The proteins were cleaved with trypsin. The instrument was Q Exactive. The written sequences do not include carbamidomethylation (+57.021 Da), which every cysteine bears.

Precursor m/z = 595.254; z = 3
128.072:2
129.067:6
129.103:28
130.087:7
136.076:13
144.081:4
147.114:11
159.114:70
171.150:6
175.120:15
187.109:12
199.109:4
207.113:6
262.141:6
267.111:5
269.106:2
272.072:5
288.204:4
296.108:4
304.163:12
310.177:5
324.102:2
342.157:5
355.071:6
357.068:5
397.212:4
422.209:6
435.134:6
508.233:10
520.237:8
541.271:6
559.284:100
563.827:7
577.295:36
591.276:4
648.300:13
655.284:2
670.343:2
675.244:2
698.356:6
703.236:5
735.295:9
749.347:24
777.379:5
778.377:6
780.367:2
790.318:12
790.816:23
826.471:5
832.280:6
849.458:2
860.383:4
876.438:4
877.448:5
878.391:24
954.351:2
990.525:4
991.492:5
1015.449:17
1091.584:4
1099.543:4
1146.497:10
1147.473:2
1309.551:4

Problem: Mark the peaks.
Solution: y1 +R (175.120), y2 +E (304.163), y4 +SE (520.237), y5 +A (591.276), y6 +G (648.300), y7 +T (749.347), y8 +E (878.391), y9 +H (1015.449), y9(2+) (508.233), y10 +M (1146.497), y11 +Y (1309.551), y11(2+) (655.284), y12(2+) +C (735.295), b2 +SV (187.109), y8-H2O (860.383), y13-H2O(2+) (790.318), y13-NH3(2+) (790.816), a2 (159.114), internal GA (129.067), internal HE (267.111), internal MH (269.106), internal CY-CO (296.108), internal CY (324.102), Y immonium (136.076)

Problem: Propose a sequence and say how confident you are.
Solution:
1. SVQCYMHETGASEER | very high

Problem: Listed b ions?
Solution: b2.